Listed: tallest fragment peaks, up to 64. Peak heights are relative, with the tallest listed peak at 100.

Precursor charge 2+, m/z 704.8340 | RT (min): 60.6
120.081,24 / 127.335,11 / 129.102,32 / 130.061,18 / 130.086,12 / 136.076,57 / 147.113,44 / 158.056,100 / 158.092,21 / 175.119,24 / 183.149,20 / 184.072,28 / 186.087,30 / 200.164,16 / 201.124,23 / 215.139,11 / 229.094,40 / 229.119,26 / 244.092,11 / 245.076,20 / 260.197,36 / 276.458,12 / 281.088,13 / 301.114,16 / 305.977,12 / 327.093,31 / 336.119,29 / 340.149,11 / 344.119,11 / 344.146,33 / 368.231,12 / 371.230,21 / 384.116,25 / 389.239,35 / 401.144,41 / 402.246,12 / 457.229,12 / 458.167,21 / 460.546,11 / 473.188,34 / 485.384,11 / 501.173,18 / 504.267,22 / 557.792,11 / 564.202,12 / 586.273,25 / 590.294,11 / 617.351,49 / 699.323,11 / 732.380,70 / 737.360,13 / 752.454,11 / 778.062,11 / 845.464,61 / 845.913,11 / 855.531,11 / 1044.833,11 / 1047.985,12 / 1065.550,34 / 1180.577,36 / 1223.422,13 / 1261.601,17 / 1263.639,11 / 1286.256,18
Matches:
1. (+43.01)-NADGYIDLDELK: 0.99
Modifications: carbamylation on the N-terminus
Calculated mass: 1407.6518 Da
Precursor error: +1.2 ppm
Precursor neutral mass: 1407.653 Da
Residues whose order the peaks leave open: none
Fragment annotation:
129.102: y1-H2O
130.061: a1
130.086: y1-NH3
136.076: imm. Y
147.113: y1
158.056: b1
201.124: internal ID-CO
229.094: b2
229.119: internal ID
244.092: internal ADG
245.076: internal DE
260.197: y2
327.093: b3-NH3
336.119: internal DGY
344.119: b3
344.146: internal DLD
371.230: y3-H2O
384.116: b4-NH3
389.239: y3
401.144: b4
457.229: internal IDLD
473.188: internal DLDE
504.267: y4
564.202: b5
617.351: y5
732.380: y6
845.464: y7
1065.550: y9
1180.577: y10

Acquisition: Organism of origin: Homo sapiens. Sample details: clinical group: histologically normal; time: adult; material: esophagus; extract: basic reversed-phase peptide fractionation; method: basic reversed-phase fractionation, LTQ Orbitrap Elite; fraction: 22. Digestion: trypsin. Fragmentation type: HCD.